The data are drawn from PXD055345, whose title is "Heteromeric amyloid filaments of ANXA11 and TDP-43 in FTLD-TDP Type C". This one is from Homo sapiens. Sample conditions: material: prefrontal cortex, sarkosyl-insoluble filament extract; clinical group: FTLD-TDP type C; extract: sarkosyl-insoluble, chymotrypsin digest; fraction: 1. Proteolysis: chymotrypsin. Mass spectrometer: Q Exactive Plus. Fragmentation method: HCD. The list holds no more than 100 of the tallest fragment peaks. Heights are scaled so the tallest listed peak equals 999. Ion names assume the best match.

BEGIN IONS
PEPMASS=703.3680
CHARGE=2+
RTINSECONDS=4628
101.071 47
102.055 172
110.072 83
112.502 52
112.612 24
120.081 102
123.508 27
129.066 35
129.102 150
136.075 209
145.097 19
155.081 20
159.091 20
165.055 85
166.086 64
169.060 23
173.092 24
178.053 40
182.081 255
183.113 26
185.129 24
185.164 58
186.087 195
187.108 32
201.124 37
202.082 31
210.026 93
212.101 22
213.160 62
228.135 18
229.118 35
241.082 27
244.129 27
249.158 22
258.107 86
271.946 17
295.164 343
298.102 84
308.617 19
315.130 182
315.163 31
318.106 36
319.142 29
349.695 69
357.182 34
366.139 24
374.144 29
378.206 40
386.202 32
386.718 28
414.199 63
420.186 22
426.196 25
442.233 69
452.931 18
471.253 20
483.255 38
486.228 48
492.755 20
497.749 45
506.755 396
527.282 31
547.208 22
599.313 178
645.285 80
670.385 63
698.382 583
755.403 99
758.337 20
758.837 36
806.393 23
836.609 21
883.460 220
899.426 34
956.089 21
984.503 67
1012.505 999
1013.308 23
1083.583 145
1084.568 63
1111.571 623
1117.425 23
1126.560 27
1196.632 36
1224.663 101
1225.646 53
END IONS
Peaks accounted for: 101.071 (imm Q), 102.055 (imm E), 136.075 (imm Y), 182.081 (y1), 185.164 (internal-LV-CO), 186.087 (internal-GQ), 201.124 (internal-EV-CO), 213.160 (internal-LV), 229.118 (internal-EV), 258.107 (internal-QE), 295.164 (y2), 315.130 (internal-GQE), 349.695 (b6++), 378.206 (b7++), 414.199 (internal-VGQE), 442.233 (b8++), 486.228 (b4), 497.749 (b9-H2O++), 506.755 (b9++), 599.313 (b5), 670.385 (a6), 698.382 (b6), 755.403 (b7), 883.460 (b8), 984.503 (a9), 1012.505 (b9), 1083.583 (a10), 1111.571 (b10), 1224.663 (b11)
Peptide matches:
  RAEELVGQEVLY | 0.99
Mass error: -2.5 ppm
Backbone bonds with an ion: 8 of 11
Protein match: Phospholipase A and acyltransferase 3 (PLAAT3, P53816)
Neutral mass: 1404.721 Da
Termini: one end was not made by the enzyme